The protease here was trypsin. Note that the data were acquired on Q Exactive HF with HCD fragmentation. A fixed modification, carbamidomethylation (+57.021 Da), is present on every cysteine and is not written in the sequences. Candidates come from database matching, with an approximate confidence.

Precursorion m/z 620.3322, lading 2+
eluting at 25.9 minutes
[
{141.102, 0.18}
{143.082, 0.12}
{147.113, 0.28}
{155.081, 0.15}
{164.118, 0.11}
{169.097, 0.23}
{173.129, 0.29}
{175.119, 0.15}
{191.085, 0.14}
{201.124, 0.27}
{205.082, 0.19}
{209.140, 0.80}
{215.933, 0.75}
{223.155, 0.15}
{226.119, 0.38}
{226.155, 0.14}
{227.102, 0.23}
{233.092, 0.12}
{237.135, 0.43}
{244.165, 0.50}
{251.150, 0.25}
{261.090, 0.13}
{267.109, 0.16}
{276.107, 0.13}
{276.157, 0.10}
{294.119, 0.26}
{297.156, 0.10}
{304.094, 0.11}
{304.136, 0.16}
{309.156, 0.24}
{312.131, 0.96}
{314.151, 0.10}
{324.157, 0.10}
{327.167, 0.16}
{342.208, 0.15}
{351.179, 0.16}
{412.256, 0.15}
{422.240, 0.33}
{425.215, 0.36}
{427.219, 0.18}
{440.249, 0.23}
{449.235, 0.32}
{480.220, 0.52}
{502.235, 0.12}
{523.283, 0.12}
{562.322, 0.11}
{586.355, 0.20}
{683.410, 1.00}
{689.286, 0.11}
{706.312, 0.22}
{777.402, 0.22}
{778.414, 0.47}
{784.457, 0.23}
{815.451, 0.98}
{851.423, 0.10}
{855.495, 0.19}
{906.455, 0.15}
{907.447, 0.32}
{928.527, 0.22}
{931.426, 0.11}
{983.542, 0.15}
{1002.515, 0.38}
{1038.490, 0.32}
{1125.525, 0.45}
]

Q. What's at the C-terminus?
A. K, that is, lysine.

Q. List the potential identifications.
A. SSHLPTEVIEK
Certainty: firm
Competing matches: none

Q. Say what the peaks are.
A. y7 (815.45), b3 (312.13), b4 (425.22), y1 (147.11), b3-H2O (294.12), y8 (928.53), y2 (276.16), b8 (851.42)

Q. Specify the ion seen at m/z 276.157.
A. For m/z 276.157, the assignment is y2: the last 2 residues (EK), charge 1+.